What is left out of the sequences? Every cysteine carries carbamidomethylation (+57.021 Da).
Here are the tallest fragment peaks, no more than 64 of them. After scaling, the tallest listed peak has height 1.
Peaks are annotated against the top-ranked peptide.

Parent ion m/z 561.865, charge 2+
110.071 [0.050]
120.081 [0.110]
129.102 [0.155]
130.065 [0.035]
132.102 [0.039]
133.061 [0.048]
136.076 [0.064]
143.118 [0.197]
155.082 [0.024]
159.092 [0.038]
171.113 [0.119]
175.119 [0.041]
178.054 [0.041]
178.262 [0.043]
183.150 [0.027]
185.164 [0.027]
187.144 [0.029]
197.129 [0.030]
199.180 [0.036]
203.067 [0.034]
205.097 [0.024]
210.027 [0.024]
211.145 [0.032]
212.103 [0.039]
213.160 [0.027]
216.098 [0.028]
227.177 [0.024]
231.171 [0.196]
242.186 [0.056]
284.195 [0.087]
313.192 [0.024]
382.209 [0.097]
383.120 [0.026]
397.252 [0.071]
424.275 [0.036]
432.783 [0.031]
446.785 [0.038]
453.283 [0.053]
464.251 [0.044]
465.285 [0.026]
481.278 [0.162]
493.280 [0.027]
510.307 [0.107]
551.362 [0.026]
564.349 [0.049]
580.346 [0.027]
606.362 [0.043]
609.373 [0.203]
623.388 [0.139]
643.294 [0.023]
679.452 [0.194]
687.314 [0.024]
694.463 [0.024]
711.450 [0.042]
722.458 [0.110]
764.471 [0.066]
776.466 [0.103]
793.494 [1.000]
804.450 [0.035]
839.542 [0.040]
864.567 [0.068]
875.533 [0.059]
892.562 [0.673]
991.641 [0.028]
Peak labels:
y1: 132.102
y2: 231.171
y7: 711.450
y8: 839.542
b2: 171.113
b3: 284.195
b7: 679.452
b8: 793.494
b8^2: 397.252
b9: 892.562
b9^2: 446.785
b10: 991.641
y2-H2O: 213.160
b8-NH3: 776.466
b9-NH3: 875.533
a2: 143.118
a9: 864.567
int(PG): 155.082
int(LL-CO): 199.180
int(LL): 227.177
int(LK): 242.186
int(PGLN): 382.209
int(PGLNV): 481.278
int(PGLNVV): 580.346
Rank 1: GLLKPGLNVVL [99%]
Modified residues: none | Calculated mass: 1121.7172 Da | Explained intensity: 63% | Cleavages seen: 7 of 10 | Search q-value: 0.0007 | Protein's organism: Mus musculus | Neutral mass: 1121.715 Da | Peptide ends: one end was not made by the enzyme | Stretches of unproven order: G1-L2, P5-L7

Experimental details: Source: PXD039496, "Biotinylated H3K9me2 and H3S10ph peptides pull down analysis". The sample comes from Mus musculus. Conditions of this sample: strain: EGFP-SSC cell line; material: spermatogonial stem cell lysate; treatment: H3K9me2 peptide bait; time: 48 h differentiation co-culture; extract: biotin-streptavidin peptide pull-down, on-bead digest. The digestion used trypsin. The measurements were made on Orbitrap Fusion Lumos. Fragment peaks have been charge-reduced to 1+ wherever their charge could be determined.